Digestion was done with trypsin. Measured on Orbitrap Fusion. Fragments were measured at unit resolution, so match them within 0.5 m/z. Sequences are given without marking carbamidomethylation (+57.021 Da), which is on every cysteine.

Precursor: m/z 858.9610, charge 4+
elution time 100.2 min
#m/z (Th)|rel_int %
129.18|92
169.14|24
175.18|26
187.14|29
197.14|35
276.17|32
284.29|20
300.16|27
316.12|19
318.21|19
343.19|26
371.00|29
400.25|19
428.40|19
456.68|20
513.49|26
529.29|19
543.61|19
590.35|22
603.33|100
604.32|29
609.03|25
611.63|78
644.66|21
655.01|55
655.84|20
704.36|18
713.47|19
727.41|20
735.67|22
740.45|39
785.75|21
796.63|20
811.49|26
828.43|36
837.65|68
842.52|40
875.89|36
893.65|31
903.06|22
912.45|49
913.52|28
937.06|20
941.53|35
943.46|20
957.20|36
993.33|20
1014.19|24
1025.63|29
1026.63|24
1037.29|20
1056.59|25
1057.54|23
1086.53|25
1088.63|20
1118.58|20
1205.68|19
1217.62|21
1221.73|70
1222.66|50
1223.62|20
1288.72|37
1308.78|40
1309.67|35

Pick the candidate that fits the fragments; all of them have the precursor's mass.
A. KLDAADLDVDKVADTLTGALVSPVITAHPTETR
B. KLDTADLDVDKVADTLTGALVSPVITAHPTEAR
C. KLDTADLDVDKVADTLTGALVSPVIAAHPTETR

KLDAADLDVDKVADTLTGALVSPVITAHPTETR, labeled A. Ion types: b and y; matched: 27 for A, 8 for B and 12 for C.

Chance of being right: 0.99
Fragment annotation: 175.18 y_1; 276.17 y_2; 371.00 y_6++; 428.40 b_4; 513.49 y_9++; 603.33 y_5; 604.32 y_5 iso1; 611.63 y_11++; 655.01 y_12++; 727.41 b_7; 735.67 b_14++; 740.45 y_6; 796.63 y_15++; 811.49 y_7; 842.52 b_8 or b_16++; 875.89 y_17++; 903.06 y_26+++; 912.45 y_8; 913.52 y_8 iso1; 941.53 b_9; 957.20 b_19++; 1025.63 y_9; 1026.63 y_9 iso1; 1056.59 b_10; 1221.73 y_11; 1222.66 y_11 iso1; 1308.78 y_12; 1309.67 y_12 iso1